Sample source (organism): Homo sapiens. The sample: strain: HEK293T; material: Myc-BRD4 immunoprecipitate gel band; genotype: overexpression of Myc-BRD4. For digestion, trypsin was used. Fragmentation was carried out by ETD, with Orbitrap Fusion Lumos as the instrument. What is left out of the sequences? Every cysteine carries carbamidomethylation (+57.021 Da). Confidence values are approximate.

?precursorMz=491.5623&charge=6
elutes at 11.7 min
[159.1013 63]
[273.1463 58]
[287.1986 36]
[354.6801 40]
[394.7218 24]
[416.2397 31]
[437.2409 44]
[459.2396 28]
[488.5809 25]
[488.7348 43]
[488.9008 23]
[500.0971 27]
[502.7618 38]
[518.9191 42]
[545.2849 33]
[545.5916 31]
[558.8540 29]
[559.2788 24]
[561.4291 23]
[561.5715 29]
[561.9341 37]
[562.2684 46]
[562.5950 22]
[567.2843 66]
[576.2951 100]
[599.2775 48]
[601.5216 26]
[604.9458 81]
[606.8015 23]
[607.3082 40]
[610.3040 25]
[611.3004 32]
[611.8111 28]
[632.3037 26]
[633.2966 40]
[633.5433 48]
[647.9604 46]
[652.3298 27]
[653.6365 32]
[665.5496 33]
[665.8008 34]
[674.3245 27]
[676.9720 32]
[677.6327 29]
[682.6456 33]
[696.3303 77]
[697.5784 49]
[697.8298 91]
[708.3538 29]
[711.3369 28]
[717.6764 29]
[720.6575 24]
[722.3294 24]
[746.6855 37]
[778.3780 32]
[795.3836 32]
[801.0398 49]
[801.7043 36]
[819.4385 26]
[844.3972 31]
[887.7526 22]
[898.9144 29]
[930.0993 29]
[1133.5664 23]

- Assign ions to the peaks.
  {"159.10": "z1 +R", "287.20": "z2 +K", "416.24": "z3 +E", "545.28": "z4 +E", "273.15": "z4²⁺", "708.35": "z5 +Y", "354.68": "z5²⁺", "795.38": "z6 +S", "576.30": "z9²⁺ +KPM", "518.92": "z12³⁺ +DKC", "561.93": "z13³⁺ +E", "604.95": "z14³⁺ +E", "647.96": "z15³⁺ +E", "676.97": "z16³⁺ +S", "394.72": "c7²⁺", "459.24": "c8²⁺ +E", "502.76": "c9²⁺ +S", "1133.57": "c10 +E", "567.28": "c10²⁺", "696.33": "c12²⁺ +EE", "545.59": "c14³⁺ +DK", "717.68": "c18³⁺", "746.69": "c19³⁺ +S", "801.04": "c20³⁺ +Y", "562.27": "z13³⁺ 13C"}

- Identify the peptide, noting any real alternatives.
  * SKPPPTYESEEEDKCKPMSYEEKR - confident

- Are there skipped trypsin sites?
  Count: 2. Location: after K14 and K23.

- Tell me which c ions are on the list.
  c7, c8, c9, c10, c12, c14, c18, c19 and c20.

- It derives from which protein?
  Bromodomain-containing protein 4 (BRD4, O60885), residues 593 to 616.

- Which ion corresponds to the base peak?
  The peak at m/z 576.2951 comes from z9²⁺, that is, the last 9 residues (KPMSYEEKR), charge 2+.